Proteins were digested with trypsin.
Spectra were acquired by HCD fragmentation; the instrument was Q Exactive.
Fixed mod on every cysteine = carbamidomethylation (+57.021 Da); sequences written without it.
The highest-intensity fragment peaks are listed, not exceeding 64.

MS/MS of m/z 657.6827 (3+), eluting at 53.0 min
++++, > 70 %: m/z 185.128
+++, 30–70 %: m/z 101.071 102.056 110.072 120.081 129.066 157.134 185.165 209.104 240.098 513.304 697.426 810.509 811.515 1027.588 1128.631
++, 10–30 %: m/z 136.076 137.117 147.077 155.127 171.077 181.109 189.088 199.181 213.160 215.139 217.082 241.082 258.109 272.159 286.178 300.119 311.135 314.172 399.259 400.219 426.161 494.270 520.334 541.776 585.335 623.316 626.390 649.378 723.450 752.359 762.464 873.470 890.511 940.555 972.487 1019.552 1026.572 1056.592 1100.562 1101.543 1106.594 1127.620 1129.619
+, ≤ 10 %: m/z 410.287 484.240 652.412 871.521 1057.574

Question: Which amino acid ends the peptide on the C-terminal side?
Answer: Arginine, symbol R.

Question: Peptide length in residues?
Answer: Peptide length = 17 residues.

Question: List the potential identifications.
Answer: HATALEELSEQLEQAK[Label:13C(6)15N(2)]R[Label:13C(6)15N(4)]
How sure: 99%

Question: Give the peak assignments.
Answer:
101.071	immonium Q
102.056	immonium E
110.072	immonium H
181.109	a(2)
185.128	y(1)
209.104	b(2)
286.178	int TAL
314.172	int ALE
494.270	b(5)
520.334	y(4)
623.316	b(6)
649.378	y(5)
752.359	b(7)
762.464	y(6)
873.470	y(15)-NH3^2
890.511	y(7)
1019.552	y(8)
1106.594	y(9)

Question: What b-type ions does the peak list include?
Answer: b2, b5, b6 and b7.

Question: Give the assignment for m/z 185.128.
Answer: m/z 185.128 is y(1): the last residue (R), charge 1+.

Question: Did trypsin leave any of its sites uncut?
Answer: The peptide contains none.